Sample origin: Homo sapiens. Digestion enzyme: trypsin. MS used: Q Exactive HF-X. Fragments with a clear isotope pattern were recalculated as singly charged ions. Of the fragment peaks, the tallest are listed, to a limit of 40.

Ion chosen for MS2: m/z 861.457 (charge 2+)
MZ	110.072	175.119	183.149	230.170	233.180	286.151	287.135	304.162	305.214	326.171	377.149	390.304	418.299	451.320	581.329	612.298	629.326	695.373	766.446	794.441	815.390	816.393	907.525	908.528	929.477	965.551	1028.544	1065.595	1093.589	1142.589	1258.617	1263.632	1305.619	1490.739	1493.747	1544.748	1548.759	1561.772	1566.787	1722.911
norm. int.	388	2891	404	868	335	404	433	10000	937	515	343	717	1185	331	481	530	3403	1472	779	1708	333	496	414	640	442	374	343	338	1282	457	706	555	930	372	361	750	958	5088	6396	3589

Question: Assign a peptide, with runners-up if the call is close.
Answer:
1. [TMTpro]-IM[Dioxidation]NVIGEPIDER | 90%

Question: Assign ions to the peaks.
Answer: 175.119: y1 | 304.162: y2 | 629.326: y5 | 815.390: y7 | 418.299: b1 | 581.329: b2 | 695.373: b3 | 794.441: b4 | 907.525: b5 | 1093.589: b7 | 286.151: y2-H2O | 287.135: y2-NH3 | 612.298: y5-NH3 | 390.304: a1 | 766.446: a4 | 1065.595: a7 | 326.171: internal-PID | 377.149: internal-M[Dioxidation]NV | 305.214: intact tag